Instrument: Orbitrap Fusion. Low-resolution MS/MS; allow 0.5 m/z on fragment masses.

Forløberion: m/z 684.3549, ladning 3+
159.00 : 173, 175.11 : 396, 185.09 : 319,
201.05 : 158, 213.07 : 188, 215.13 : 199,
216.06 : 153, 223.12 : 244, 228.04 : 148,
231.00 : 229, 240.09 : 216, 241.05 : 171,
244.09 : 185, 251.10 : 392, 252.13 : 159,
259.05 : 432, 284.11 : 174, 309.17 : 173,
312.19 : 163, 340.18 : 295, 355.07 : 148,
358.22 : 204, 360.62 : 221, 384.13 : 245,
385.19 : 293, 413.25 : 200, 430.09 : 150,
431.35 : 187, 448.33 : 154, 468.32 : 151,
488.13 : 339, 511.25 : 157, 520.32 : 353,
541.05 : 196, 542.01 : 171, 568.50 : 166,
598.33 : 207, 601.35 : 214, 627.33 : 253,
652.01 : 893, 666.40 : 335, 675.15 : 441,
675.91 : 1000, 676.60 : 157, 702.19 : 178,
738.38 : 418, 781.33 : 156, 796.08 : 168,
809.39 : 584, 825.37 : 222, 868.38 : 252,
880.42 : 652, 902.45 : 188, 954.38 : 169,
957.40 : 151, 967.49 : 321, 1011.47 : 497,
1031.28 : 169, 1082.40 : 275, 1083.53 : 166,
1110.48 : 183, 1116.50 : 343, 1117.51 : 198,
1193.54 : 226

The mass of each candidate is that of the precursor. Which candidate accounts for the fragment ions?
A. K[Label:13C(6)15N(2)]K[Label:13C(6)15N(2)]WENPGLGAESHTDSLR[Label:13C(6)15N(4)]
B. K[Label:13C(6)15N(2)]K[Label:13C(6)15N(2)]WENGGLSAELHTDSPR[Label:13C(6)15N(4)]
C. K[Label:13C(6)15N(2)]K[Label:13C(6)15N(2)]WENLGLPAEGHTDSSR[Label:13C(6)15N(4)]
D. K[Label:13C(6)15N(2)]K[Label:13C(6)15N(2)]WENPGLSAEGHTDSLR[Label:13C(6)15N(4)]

K[Label:13C(6)15N(2)]K[Label:13C(6)15N(2)]WENPGLGAESHTDSLR[Label:13C(6)15N(4)], labeled A. Ion matches (b and y): 13 for A, 3 for B, 6 for C and 10 for D.

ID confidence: 0.99
Annotated peaks: imm(W) (159.00) | y1 (185.09) | y3 (385.19) | y7^2 (413.25) | a3 (431.35) | y11^2 (598.33) | y5 (601.35) | y13^2 (675.15) | b5 (702.19) | y6 (738.38) | b6-18 (781.33) | y7 (825.37) | b16-18^2 (868.38) | y8 (954.38) | y10 (1082.40) | y10 iso1 (1083.53)